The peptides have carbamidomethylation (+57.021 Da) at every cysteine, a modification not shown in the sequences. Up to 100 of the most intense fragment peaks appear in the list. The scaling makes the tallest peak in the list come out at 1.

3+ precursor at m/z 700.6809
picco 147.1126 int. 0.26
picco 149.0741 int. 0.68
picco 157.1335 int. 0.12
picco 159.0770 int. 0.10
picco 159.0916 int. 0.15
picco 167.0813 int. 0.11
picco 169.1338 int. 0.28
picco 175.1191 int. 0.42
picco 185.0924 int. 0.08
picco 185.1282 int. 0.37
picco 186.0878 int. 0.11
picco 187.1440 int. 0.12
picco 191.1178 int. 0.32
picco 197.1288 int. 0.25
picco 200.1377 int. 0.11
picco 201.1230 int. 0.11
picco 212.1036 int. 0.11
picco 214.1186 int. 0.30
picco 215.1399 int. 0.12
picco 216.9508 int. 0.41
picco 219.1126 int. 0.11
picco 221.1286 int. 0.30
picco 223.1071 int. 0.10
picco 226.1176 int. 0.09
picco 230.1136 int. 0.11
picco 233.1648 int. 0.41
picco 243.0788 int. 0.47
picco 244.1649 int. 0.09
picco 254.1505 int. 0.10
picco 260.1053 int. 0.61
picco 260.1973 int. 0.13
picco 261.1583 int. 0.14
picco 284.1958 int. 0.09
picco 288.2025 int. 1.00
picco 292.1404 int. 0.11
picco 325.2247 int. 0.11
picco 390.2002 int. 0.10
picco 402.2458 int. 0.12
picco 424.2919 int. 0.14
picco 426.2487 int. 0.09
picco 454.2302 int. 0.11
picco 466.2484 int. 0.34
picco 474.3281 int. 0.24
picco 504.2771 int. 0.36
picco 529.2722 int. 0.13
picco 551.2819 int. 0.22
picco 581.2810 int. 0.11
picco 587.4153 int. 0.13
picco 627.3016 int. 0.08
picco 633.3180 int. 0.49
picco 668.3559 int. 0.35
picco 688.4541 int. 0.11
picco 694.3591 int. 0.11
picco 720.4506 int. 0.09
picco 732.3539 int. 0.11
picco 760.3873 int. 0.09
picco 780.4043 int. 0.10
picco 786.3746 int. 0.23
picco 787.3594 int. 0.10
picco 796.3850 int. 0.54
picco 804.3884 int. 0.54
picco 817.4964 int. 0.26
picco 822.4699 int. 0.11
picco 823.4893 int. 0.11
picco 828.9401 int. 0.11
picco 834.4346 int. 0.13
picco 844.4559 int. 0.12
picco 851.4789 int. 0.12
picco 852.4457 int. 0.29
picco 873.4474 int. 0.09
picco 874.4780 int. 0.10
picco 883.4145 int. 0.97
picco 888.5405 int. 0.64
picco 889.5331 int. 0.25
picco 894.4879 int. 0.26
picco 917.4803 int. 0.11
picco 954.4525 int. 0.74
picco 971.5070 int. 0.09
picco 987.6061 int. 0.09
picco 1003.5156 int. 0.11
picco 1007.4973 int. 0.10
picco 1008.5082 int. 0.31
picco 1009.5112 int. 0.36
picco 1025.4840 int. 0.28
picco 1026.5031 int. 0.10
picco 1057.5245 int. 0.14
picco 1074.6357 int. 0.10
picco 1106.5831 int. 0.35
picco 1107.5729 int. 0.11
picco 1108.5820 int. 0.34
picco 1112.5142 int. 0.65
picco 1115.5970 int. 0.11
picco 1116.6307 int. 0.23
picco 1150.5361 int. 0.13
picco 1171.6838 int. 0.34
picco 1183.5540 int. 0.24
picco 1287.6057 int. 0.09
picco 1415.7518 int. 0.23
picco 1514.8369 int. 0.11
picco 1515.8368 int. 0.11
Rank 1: FLGQETQIASAASYETDLR
Estimated probability: 99%
Modifications: none | Chemical formula: C91H142N24O33 | Calculated mass: 2099.0171 Da | Explained intensity: 34% | Taxon: Streptococcus mutans
Peaks accounted for: 288.20 -> y2; 883.41 -> y7; 954.45 -> y8; 1112.51 -> y10; 796.39 -> y6; 804.39 -> b7; 633.32 -> y5; 175.12 -> y1; 233.16 -> a2; 504.28 -> y4; 1025.48 -> y9; 1183.55 -> y11; 786.37 -> b7-H2O; 1057.52 -> b10-H2O; 261.16 -> b2; 230.11 -> int(ASA); 917.48 -> b8; 212.10 -> int(ASA-H2O); 787.36 -> b7-NH3; 1287.61 -> b13-NH3
Apparently also in the isolation window: MQPVKVDEPSVAETITILK, charge 3, m/z 700.05; its peaks: 147.11 -> y1; 260.11 -> b2; 260.20 -> y2; 474.33 -> y4; 587.42 -> y5; 817.50 -> y7; 888.54 -> y8; 987.61 -> y9; 1074.64 -> y10; 1171.68 -> y11; 1415.75 -> y13; 1514.84 -> y14

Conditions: The biological source of the sample is Streptococcus mutans serotype C. Proteins were proteolysed with trypsin. The peptides were measured on Q Exactive HF.